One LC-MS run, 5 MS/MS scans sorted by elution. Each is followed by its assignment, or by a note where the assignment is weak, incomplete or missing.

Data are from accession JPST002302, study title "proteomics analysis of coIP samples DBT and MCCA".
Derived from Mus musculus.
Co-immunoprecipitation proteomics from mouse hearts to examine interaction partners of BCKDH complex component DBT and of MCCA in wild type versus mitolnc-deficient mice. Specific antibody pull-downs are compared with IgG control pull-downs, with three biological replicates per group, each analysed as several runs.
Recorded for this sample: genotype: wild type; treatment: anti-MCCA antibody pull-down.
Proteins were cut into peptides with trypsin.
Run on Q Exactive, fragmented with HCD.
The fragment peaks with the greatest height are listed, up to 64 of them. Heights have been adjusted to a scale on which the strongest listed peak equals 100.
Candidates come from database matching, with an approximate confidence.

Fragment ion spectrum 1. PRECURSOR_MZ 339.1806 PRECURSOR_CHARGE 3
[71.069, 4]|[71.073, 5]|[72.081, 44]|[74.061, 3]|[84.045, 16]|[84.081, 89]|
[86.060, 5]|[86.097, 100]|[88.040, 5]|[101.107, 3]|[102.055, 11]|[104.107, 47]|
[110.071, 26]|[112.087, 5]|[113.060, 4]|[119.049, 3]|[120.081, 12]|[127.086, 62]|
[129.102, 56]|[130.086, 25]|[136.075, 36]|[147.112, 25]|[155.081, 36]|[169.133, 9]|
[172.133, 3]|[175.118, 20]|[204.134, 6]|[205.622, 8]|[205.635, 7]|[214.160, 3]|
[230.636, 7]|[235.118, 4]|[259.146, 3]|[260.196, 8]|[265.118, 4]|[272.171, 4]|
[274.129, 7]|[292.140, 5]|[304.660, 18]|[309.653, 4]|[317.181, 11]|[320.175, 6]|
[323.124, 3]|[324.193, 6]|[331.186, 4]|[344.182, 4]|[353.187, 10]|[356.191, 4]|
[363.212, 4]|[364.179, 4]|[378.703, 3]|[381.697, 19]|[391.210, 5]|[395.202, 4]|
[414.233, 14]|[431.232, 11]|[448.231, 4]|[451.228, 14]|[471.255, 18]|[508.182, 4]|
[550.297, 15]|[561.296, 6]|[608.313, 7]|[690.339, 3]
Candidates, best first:
* GPVGPHGPP(+15.99)GK 0.75
Peak labels:
[71.069, 4] = ?|[71.073, 5] = ?|[72.081, 44] = Imm-V|[74.061, 3] = y1^2|[84.045, 16] = ?|[84.081, 89] = Imm-K-NH3|
[86.060, 5] = ?|[86.097, 100] = ?|[88.040, 5] = ?|[101.107, 3] = Imm-K|[102.055, 11] = ?|[104.107, 47] = ?|
[110.071, 26] = Imm-H|[112.087, 5] = ?|[113.060, 4] = ?|[119.049, 3] = ?|[120.081, 12] = ?|[127.086, 62] = a2|
[129.102, 56] = y1-H2O|[130.086, 25] = y1-NH3|[136.075, 36] = ?|[147.112, 25] = y1|[155.081, 36] = b2|[169.133, 9] = ?|
[172.133, 3] = ?|[175.118, 20] = ?|[204.134, 6] = y2|[205.622, 8] = ?|[205.635, 7] = ?|[214.160, 3] = ?|
[230.636, 7] = ?|[235.118, 4] = ?|[259.146, 3] = ?|[260.196, 8] = ?|[265.118, 4] = ?|[272.171, 4] = ?|
[274.129, 7] = ?|[292.140, 5] = int(GPH)|[304.660, 18] = y6^2|[309.653, 4] = ?|[317.181, 11] = y3|[320.175, 6] = y10^3|
[323.124, 3] = ?|[324.193, 6] = ?|[331.186, 4] = ?|[344.182, 4] = ?|[353.187, 10] = y7^2|[356.191, 4] = ?|
[363.212, 4] = ?|[364.179, 4] = ?|[378.703, 3] = ?|[381.697, 19] = y8^2|[391.210, 5] = int(VGPH)|[395.202, 4] = ?|
[414.233, 14] = y4|[431.232, 11] = y9^2|[448.231, 4] = ?|[451.228, 14] = ?|[471.255, 18] = y5|[508.182, 4] = ?|
[550.297, 15] = ?|[561.296, 6] = ?|[608.313, 7] = y6|[690.339, 3] = ?

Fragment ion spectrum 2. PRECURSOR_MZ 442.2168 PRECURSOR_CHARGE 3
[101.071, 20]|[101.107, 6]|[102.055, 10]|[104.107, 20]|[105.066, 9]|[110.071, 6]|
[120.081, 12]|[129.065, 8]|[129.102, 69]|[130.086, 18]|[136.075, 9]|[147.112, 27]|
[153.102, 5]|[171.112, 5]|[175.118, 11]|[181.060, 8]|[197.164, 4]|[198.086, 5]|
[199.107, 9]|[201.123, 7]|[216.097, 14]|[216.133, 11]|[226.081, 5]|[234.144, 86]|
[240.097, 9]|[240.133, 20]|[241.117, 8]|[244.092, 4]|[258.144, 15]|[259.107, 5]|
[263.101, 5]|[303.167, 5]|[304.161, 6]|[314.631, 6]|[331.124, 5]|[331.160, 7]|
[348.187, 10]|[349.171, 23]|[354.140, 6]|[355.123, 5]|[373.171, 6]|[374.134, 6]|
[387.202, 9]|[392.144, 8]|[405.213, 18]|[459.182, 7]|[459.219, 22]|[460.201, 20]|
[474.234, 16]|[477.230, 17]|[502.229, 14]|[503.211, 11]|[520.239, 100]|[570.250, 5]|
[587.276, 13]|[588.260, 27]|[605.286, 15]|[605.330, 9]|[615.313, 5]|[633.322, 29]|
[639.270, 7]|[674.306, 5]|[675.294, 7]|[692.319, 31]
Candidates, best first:
* KEFDISQQN(+0.98)SK 0.85
* KEFDISQQ(+0.98)NSK 0.10
Mods: deamidation on N9
Matched intensity: 80%
Stretches of unproven order: K1-E2
Peak labels for the leading candidate:
[101.071, 20] = Imm-Q|[101.107, 6] = a1|[102.055, 10] = Imm-E|[104.107, 20] = ?|[105.066, 9] = ?|[110.071, 6] = ?|
[120.081, 12] = Imm-F|[129.065, 8] = ?|[129.102, 69] = y1-H2O|[130.086, 18] = y1-NH3|[136.075, 9] = ?|[147.112, 27] = y1|
[153.102, 5] = ?|[171.112, 5] = ?|[175.118, 11] = ?|[181.060, 8] = ?|[197.164, 4] = ?|[198.086, 5] = int(SQ-H2O)|
[199.107, 9] = ?|[201.123, 7] = int(IS)|[216.097, 14] = int(SQ)|[216.133, 11] = y2-H2O|[226.081, 5] = ?|[234.144, 86] = y2|
[240.097, 9] = ?|[240.133, 20] = b2-H2O|[241.117, 8] = b2-NH3|[244.092, 4] = int(QN(+0.98))|[258.144, 15] = b2|[259.107, 5] = ?|
[263.101, 5] = int(FD)|[303.167, 5] = ?|[304.161, 6] = ?|[314.631, 6] = ?|[331.124, 5] = int(QN(+0.98)S)|[331.160, 7] = y3-H2O|
[348.187, 10] = ?|[349.171, 23] = y3|[354.140, 6] = ?|[355.123, 5] = ?|[373.171, 6] = ?|[374.134, 6] = int(EFD-H2O)|
[387.202, 9] = b3-H2O|[392.144, 8] = int(EFD)|[405.213, 18] = b3|[459.182, 7] = int(SQQN(+0.98))|[459.219, 22] = y4-H2O|[460.201, 20] = y4-NH3|
[474.234, 16] = ?|[477.230, 17] = y4|[502.229, 14] = b4-H2O|[503.211, 11] = b4-NH3|[520.239, 100] = b4|[570.250, 5] = ?|
[587.276, 13] = y5-H2O|[588.260, 27] = y5-NH3|[605.286, 15] = y5|[605.330, 9] = a5|[615.313, 5] = b5-H2O|[633.322, 29] = b5|
[639.270, 7] = ?|[674.306, 5] = y6-H2O|[675.294, 7] = y6-NH3|[692.319, 31] = y6

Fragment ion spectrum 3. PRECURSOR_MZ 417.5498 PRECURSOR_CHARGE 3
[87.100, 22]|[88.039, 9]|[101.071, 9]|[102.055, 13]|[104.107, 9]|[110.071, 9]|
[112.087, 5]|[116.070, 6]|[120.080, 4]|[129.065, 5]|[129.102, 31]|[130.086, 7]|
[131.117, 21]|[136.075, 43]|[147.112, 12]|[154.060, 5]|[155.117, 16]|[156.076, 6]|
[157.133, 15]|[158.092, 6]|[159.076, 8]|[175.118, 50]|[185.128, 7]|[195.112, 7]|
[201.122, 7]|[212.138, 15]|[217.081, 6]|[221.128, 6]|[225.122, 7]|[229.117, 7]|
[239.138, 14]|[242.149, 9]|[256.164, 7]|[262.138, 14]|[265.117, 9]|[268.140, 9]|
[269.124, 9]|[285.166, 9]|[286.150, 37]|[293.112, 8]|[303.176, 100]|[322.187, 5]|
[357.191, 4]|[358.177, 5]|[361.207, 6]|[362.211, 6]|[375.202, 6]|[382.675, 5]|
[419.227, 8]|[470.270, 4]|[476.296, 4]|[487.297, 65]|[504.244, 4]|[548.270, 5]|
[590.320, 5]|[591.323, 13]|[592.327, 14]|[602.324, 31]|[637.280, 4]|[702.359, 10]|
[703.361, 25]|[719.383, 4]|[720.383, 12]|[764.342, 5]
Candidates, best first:
* (+26.02)-TKYETDAIQR 0.85
Mods: an acetaldehyde adduct on the N-terminus
Matched intensity: 57%
Stretches of unproven order: T1-K2, A7-I8
Peak labels:
[87.100, 22] = ?|[88.039, 9] = Imm-D|[101.071, 9] = Imm-Q|[102.055, 13] = Imm-E|[104.107, 9] = ?|[110.071, 9] = ?|
[112.087, 5] = Imm-R-NH3|[116.070, 6] = ?|[120.080, 4] = ?|[129.065, 5] = ?|[129.102, 31] = ?|[130.086, 7] = ?|
[131.117, 21] = ?|[136.075, 43] = Imm-Y|[147.112, 12] = ?|[154.060, 5] = ?|[155.117, 16] = ?|[156.076, 6] = ?|
[157.133, 15] = int(AI-CO)|[158.092, 6] = y1-NH3|[159.076, 8] = ?|[175.118, 50] = y1|[185.128, 7] = int(AI)|[195.112, 7] = ?|
[201.122, 7] = ?|[212.138, 15] = ?|[217.081, 6] = int(TD)|[221.128, 6] = ?|[225.122, 7] = ?|[229.117, 7] = ?|
[239.138, 14] = b2-NH3|[242.149, 9] = int(IQ)|[256.164, 7] = b2|[262.138, 14] = ?|[265.117, 9] = int(YE-CO)|[268.140, 9] = ?|
[269.124, 9] = ?|[285.166, 9] = y2-H2O|[286.150, 37] = y2-NH3|[293.112, 8] = int(YE)|[303.176, 100] = y2|[322.187, 5] = ?|
[357.191, 4] = ?|[358.177, 5] = ?|[361.207, 6] = ?|[362.211, 6] = ?|[375.202, 6] = ?|[382.675, 5] = b6^2|
[419.227, 8] = b3|[470.270, 4] = y4-NH3|[476.296, 4] = ?|[487.297, 65] = y4|[504.244, 4] = ?|[548.270, 5] = b4|
[590.320, 5] = ?|[591.323, 13] = ?|[592.327, 14] = ?|[602.324, 31] = y5|[637.280, 4] = ?|[702.359, 10] = ?|
[703.361, 25] = ?|[719.383, 4] = ?|[720.383, 12] = ?|[764.342, 5] = b6

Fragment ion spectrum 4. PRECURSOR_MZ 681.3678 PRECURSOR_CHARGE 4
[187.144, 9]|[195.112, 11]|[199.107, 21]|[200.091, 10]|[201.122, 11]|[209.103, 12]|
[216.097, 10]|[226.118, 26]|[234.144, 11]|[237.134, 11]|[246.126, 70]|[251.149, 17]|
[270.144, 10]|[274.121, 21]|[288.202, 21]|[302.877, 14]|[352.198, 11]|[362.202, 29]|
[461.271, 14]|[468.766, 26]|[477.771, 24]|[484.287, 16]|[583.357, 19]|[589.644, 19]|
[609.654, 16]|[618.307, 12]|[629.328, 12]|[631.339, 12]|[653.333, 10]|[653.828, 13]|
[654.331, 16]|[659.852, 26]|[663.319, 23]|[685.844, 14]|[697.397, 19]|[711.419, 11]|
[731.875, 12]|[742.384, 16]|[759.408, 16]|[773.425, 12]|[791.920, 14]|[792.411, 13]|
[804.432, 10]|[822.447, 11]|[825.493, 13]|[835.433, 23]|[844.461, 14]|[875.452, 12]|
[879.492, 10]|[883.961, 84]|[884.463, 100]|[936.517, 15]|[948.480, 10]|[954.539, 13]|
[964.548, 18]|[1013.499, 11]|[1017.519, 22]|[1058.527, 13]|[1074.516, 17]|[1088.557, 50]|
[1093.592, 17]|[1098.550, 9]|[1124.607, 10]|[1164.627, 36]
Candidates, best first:
* KGQGIVNKEPSVIGRPDFEHAVGASK picked at isotope +2 0.90
Mods: none
Matched intensity: 42%
Stretches of unproven order: K1-I5, G14-A21, G23-A24, S25-K26
Peak labels:
[187.144, 9] = ?|[195.112, 11] = ?|[199.107, 21] = ?|[200.091, 10] = ?|[201.122, 11] = ?|[209.103, 12] = ?|
[216.097, 10] = int(GAS)|[226.118, 26] = ?|[234.144, 11] = y2|[237.134, 11] = ?|[246.126, 70] = ?|[251.149, 17] = ?|
[270.144, 10] = ?|[274.121, 21] = ?|[288.202, 21] = ?|[302.877, 14] = ?|[352.198, 11] = ?|[362.202, 29] = y4|
[461.271, 14] = y5|[468.766, 26] = b9-H2O^2|[477.771, 24] = b9^2|[484.287, 16] = b5|[583.357, 19] = b6|[589.644, 19] = y17^3|
[609.654, 16] = ?|[618.307, 12] = ?|[629.328, 12] = ?|[631.339, 12] = ?|[653.333, 10] = ?|[653.828, 13] = ?|
[654.331, 16] = ?|[659.852, 26] = ?|[663.319, 23] = ?|[685.844, 14] = y13^2|[697.397, 19] = b7|[711.419, 11] = ?|
[731.875, 12] = ?|[742.384, 16] = y14^2|[759.408, 16] = ?|[773.425, 12] = ?|[791.920, 14] = y15^2|[792.411, 13] = ?|
[804.432, 10] = ?|[822.447, 11] = ?|[825.493, 13] = b8|[835.433, 23] = y16^2|[844.461, 14] = ?|[875.452, 12] = y17-NH3^2|
[879.492, 10] = b17-H2O^2|[883.961, 84] = y17^2|[884.463, 100] = y17^2 M+1|[936.517, 15] = b9-H2O|[948.480, 10] = y18^2|[954.539, 13] = b9|
[964.548, 18] = ?|[1013.499, 11] = ?|[1017.519, 22] = ?|[1058.527, 13] = ?|[1074.516, 17] = ?|[1088.557, 50] = ?|
[1093.592, 17] = ?|[1098.550, 9] = ?|[1124.607, 10] = ?|[1164.627, 36] = ?

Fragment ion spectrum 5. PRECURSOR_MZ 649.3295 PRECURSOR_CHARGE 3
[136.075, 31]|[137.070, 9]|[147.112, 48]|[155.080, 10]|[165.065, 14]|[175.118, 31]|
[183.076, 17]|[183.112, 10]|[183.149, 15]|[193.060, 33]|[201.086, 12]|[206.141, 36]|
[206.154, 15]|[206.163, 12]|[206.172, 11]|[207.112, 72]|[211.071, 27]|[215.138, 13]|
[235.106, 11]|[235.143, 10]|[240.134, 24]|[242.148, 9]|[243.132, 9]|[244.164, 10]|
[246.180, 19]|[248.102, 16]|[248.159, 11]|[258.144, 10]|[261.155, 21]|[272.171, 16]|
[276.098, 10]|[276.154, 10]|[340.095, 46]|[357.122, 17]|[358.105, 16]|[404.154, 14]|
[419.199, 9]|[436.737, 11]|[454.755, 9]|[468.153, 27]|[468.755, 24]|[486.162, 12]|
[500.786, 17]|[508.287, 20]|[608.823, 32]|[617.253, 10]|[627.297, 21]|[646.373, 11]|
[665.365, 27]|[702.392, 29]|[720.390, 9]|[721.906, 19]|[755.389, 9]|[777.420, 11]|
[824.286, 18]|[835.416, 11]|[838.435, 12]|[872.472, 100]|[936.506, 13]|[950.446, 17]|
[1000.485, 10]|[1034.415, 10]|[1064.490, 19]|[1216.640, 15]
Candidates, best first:
* (+42.01)-EGM(+15.99)QLISEKPETEAVVK 0.60
Peak labels:
[136.075, 31] = ?|[137.070, 9] = ?|[147.112, 48] = y1|[155.080, 10] = ?|[165.065, 14] = ?|[175.118, 31] = ?|
[183.076, 17] = ?|[183.112, 10] = ?|[183.149, 15] = ?|[193.060, 33] = ?|[201.086, 12] = a2|[206.141, 36] = ?|
[206.154, 15] = ?|[206.163, 12] = ?|[206.172, 11] = ?|[207.112, 72] = ?|[211.071, 27] = b2-H2O|[215.138, 13] = ?|
[235.106, 11] = ?|[235.143, 10] = ?|[240.134, 24] = ?|[242.148, 9] = ?|[243.132, 9] = ?|[244.164, 10] = ?|
[246.180, 19] = y2|[248.102, 16] = ?|[248.159, 11] = ?|[258.144, 10] = ?|[261.155, 21] = ?|[272.171, 16] = ?|
[276.098, 10] = ?|[276.154, 10] = ?|[340.095, 46] = ?|[357.122, 17] = ?|[358.105, 16] = b3-H2O|[404.154, 14] = ?|
[419.199, 9] = ?|[436.737, 11] = y8^2|[454.755, 9] = ?|[468.153, 27] = ?|[468.755, 24] = ?|[486.162, 12] = b4-H2O|
[500.786, 17] = y9^2|[508.287, 20] = ?|[608.823, 32] = y11^2|[617.253, 10] = b5|[627.297, 21] = int(PETEAV)|[646.373, 11] = y6|
[665.365, 27] = y12^2|[702.392, 29] = ?|[720.390, 9] = ?|[721.906, 19] = y13^2|[755.389, 9] = ?|[777.420, 11] = y14-NH3^2|
[824.286, 18] = ?|[835.416, 11] = ?|[838.435, 12] = ?|[872.472, 100] = y8|[936.506, 13] = ?|[950.446, 17] = ?|
[1000.485, 10] = ?|[1034.415, 10] = ?|[1064.490, 19] = ?|[1216.640, 15] = y11